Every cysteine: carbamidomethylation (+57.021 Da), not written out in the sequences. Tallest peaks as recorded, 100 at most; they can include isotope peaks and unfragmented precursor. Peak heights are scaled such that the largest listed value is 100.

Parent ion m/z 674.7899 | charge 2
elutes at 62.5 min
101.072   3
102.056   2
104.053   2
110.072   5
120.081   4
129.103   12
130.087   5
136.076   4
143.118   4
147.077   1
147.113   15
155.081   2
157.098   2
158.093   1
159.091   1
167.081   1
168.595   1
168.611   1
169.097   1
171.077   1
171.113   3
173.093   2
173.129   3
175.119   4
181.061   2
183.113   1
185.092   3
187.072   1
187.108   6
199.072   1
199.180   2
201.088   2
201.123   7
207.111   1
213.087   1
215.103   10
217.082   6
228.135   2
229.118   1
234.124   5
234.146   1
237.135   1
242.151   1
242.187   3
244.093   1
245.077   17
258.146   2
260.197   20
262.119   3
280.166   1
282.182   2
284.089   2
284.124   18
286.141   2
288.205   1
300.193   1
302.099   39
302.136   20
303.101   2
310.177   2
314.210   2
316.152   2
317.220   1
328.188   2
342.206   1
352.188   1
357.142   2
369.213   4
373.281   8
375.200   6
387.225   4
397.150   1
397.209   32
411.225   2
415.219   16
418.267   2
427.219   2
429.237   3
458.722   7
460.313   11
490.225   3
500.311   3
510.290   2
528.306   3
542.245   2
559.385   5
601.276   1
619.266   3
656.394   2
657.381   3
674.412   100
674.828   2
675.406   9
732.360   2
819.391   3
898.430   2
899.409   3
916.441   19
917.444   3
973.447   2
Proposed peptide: DEGMPSLEDNNK
Estimated confidence: near certain
Other candidates: nothing close
Elemental formula: C53H85N15O24S
Monoisotopic mass: 1347.5613 Da
Matched intensity: 28%
Backbone bonds with an ion: 9 of 11
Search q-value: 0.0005
Organism: Caenorhabditis elegans
Measured neutral mass: 1347.565 Da
Order taken from the database: D1-E2
Fragment assignments: 102.056 imm E; 104.053 imm M; 129.103 y1-H2O; 130.087 y1-NH3; 147.113 y1; 217.082 a2; 245.077 b2; 284.089 b3-H2O; 302.099 b3; 303.101 b3 M+1; 375.200 y3; 427.219 PSLE internal; 458.722 y8^2; 490.225 y4; 542.245 PSLED internal; 619.266 y5; 732.360 y6; 819.391 y7; 898.430 y8-H2O; 899.409 y8-NH3; 916.441 y8; 917.444 y8 M+1

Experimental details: Species listed for the study: Caenorhabditis elegans and Homo sapiens. Protein cleavage by trypsin. Which instrument and fragmentation? Q Exactive HF and HCD.